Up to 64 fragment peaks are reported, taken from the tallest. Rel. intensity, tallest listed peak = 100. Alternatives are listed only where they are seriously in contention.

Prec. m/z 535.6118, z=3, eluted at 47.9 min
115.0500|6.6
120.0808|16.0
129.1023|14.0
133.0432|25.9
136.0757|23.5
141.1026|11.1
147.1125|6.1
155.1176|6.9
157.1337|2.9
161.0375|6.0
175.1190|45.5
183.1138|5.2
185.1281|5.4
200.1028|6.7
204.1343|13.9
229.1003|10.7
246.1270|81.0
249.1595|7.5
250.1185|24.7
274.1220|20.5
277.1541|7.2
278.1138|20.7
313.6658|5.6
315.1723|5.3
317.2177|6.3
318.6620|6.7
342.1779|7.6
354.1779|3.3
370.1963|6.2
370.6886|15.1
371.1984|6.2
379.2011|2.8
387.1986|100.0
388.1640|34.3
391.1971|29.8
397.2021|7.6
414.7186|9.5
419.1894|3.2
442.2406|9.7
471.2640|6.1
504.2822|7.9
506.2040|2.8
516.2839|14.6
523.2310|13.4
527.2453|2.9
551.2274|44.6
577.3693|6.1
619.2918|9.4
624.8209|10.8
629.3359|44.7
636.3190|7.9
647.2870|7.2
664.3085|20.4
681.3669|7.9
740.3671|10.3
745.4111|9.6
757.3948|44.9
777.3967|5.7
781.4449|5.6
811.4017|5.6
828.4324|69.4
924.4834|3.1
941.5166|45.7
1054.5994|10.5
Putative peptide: C(cam)LNYILAQK(gg)PDR
Assignment confidence: secure, 99%
Mods: carbamidomethylation on C1 and a diglycine remnant of ubiquitin on K9 | Formula: C69H113N21O21S | Backbone bonds with an ion: 9 of 11 | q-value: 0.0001 | Species: Mus musculus | Precursor neutral mass: 1603.814 Da
Peaks accounted for: 133.0432 (a1) | 136.0757 (immonium Y) | 157.1337 (internal-LA-CO) | 175.1190 (y1) | 185.1281 (internal-LA) | 200.1028 (internal-AQ) | 246.1270 (a2) | 249.1595 (internal-YI-CO) | 250.1185 (internal-NY-CO) | 274.1220 (b2) | 277.1541 (internal-YI) | 278.1138 (internal-NY) | 315.1723 (y4²⁺) | 370.1963 (y5-H2O²⁺) | 370.6886 (y5-NH3²⁺) | 379.2011 (y5²⁺) | 387.1986 (y3) | 388.1640 (b3) | 391.1971 (internal-LNY) | 414.7186 (y6²⁺) | 442.2406 (internal-AQK(gg)) | 471.2640 (y7²⁺) | 504.2822 (internal-LNYI) | 523.2310 (a4) | 551.2274 (b4) | 629.3359 (y4) | 636.3190 (a5) | 647.2870 (b5-NH3) | 664.3085 (b5) | 740.3671 (y5-NH3) | 757.3948 (y5) | 777.3967 (b6) | 811.4017 (y6-NH3) | 828.4324 (y6) | 924.4834 (y7-NH3) | 941.5166 (y7) | 1054.5994 (y8)

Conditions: The sample under study is from Mus musculus. Recorded for this sample: material: macrophages; treatment: lipopolysaccharide; extract: K-ε-GG ubiquitin remnant peptide enrichment. Digested with trypsin. MS2 spectra: HCD, acquired on Q Exactive.